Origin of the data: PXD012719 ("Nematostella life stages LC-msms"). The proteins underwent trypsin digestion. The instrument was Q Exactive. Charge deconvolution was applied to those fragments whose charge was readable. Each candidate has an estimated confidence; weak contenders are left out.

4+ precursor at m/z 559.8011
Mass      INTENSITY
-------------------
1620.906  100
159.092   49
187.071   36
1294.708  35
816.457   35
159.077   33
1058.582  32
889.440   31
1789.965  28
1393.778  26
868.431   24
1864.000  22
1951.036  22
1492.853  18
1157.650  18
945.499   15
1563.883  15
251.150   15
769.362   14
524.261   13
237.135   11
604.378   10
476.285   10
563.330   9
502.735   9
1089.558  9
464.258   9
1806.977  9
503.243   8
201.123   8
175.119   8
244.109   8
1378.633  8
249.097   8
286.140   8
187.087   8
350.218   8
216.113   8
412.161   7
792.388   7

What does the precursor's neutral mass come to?
From (m/z − 1.00728) × 4 we get 2235.175 Da.

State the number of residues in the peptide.
The peptide has 21 residues.

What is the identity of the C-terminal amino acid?
Arginine (R)

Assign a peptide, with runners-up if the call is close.
DAVSGWGAVVHVIEPDKVTTR, 0.99

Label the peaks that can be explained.
y_15 (1620.906); Imm-W (159.092); b_2 (187.071); y_11 (1294.708); y_7 (816.457); a_2 (159.077); y_9 (1058.582); y_16-NH3 (1789.965); y_12 (1393.778); y_17 (1864.000); y_18 (1951.036); y_13 (1492.853); y_10 (1157.650); y_8 (945.499); y_14 (1563.883); internal VH (237.135); y_5 (604.378); y_4 (476.285); y_16 (1806.977); internal VT (201.123); y_1 (175.119); internal GW (244.109); b_3 (286.140); internal HVI (350.218); internal GW-CO (216.113)